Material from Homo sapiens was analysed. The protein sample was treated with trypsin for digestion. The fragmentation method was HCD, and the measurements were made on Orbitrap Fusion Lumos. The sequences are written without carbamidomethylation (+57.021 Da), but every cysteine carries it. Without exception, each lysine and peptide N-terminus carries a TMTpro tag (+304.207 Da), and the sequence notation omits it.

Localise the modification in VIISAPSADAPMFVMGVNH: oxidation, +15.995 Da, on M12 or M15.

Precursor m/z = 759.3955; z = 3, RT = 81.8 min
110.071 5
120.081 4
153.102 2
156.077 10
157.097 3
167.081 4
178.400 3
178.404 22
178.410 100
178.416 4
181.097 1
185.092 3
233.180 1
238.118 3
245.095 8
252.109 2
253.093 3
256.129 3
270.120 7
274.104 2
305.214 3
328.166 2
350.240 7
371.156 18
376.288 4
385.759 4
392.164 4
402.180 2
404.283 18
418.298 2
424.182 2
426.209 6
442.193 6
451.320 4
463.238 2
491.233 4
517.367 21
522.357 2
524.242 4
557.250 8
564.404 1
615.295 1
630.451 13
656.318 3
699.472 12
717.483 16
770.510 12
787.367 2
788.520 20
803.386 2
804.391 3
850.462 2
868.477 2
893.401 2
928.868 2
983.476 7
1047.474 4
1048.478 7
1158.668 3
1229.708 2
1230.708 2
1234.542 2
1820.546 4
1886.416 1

Fits M12, not M15: y5 at 557.250, y6 at 656.318 and y7 at 803.386. Assigned site M12: VIISAPSADAPM(ox)FVMGVNH.

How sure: very strong, 98%
Fragment annotation:
| m/z | ion |
|---|---|
| 110.071 | imm(H) |
| 120.081 | imm(F) |
| 156.077 | y1 |
| 238.118 | internal SAP-H2O |
| 252.109 | y2-H2O |
| 253.093 | y2-NH3 |
| 256.129 | internal SAP |
| 270.120 | y2 |
| 274.104 | internal SAD |
| 305.214 | tag ion |
| 371.156 | internal PSAD |
| 376.288 | a1 |
| 392.164 | internal PM(ox)F |
| 402.180 | internal MGVN |
| 404.283 | b1 |
| 426.209 | y4 |
| 442.193 | internal PSADA |
| 491.233 | internal PM(ox)FV |
| 517.367 | b2 |
| 524.242 | y9^2 |
| 557.250 | y5 |
| 630.451 | b3 |
| 656.318 | y6 |
| 699.472 | b4-H2O |
| 717.483 | b4 |
| 770.510 | b5-H2O |
| 788.520 | b5 |
| 803.386 | y7 |
| 983.476 | y9-CH4SO |
| 1047.474 | y9 |
| 1158.668 | b9 |
| 1229.708 | b10 |
| 1230.708 | b10+i |